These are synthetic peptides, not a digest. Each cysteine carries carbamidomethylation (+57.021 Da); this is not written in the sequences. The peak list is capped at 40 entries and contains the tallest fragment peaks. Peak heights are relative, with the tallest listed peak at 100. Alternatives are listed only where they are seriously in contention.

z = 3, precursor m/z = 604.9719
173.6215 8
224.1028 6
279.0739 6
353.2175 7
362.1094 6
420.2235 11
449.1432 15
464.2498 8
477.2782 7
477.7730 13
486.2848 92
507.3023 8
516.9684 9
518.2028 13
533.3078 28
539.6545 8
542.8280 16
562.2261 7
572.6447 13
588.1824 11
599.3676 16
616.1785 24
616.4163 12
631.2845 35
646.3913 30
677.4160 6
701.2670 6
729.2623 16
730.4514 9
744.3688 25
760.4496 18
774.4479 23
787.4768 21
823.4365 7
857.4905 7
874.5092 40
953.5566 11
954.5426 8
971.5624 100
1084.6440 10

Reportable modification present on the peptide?
Yes. Present: phosphorylation on T2 and phosphorylation on T3.

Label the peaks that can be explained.
616.4163	y(5)
730.4514	y(6) +N
787.4768	y(7) +G
874.5092	y(8) +S
971.5624	y(9) +P
486.2848	y(9)++
1084.6440	y(10) +L
542.8280	y(10)++
599.3676	y(11)++ +I
677.4160	y(13)++ +GV
279.0739	b(2) +PT[Phospho]
616.1785	b(5) +T[Phospho]GV
729.2623	b(6) +I
857.4905	y(8)-NH3
953.5566	y(9)-H2O
954.5426	y(9)-NH3
477.2782	y(9)-H2O++
477.7730	y(9)-NH3++
362.1094	b(3)-H3PO4
518.2028	b(5)-H3PO4
631.2845	b(6)-H3PO4
744.3688	b(7)-H3PO4
588.1824	a(5)
701.2670	a(6)

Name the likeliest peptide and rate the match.
PT[Phospho]T[Phospho]GVILPSGNTLRVK [0.99]

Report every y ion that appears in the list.
y5, y6, y7, y8, y9, y10, y11 and y13.

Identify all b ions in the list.
b2, b5 and b6.